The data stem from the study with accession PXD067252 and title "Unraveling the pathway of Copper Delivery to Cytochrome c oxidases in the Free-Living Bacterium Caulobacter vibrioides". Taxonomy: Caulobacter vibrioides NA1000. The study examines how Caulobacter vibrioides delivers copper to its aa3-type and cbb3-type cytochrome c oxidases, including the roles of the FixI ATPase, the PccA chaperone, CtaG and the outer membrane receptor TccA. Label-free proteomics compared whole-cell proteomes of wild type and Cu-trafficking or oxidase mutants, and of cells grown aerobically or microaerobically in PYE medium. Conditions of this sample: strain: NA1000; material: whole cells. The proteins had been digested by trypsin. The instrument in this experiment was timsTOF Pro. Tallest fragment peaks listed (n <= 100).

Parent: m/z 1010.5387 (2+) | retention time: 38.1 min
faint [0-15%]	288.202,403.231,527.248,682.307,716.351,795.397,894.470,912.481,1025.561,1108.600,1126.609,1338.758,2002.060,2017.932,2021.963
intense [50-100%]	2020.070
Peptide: PSTSTAHLVTLPVPTDDLR (0.90)
Molecular formula: C88H146N24O30; Calculated mass: 2019.0637 Da; Share of listed intensity explained: 95%; Backbone bonds with an ion: 8 of 18; Protein match: Phospho-2-dehydro-3-deoxyheptonate aldolase (CCNA_01463, A0A0H3C6M7); Residues: 2-20; Taxon: Caulobacter vibrioides; Observed mass: 2019.063 Da
Fragment matches: [(288.202, "y2"), (403.231, "y3"), (716.351, "y6"), (912.481, "y8"), (1025.561, "y9"), (1126.609, "y10"), (1338.758, "y12"), (682.307, "b7"), (795.397, "b8"), (894.470, "b9"), (1108.600, "b11"), (527.248, "b6-H2O"), (2020.070, "parent")]